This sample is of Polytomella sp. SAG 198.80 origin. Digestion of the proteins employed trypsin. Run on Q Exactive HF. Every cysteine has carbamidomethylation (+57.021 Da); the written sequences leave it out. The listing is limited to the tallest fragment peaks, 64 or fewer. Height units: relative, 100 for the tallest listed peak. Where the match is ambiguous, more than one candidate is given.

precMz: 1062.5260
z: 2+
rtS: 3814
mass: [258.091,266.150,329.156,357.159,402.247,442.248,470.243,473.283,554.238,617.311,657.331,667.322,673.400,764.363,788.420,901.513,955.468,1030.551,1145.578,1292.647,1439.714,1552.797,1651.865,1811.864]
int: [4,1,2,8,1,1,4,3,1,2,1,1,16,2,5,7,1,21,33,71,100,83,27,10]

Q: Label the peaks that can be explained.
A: 258.09 PC internal | 357.16 PCV internal | 402.25 y3 | 470.24 PCVL internal | 473.28 y4 | 554.24 b6-H2O | 617.31 PCVLF internal | 667.32 b7-H2O | 673.40 y6 | 788.42 y7 | 901.51 y8 | 1030.55 y9 | 1145.58 y10 | 1292.65 y11 | 1439.71 y12 | 1552.80 y13 | 1651.87 y14

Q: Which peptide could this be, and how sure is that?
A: {"GSAPCVLFFDELDSIAVQR": "99%"}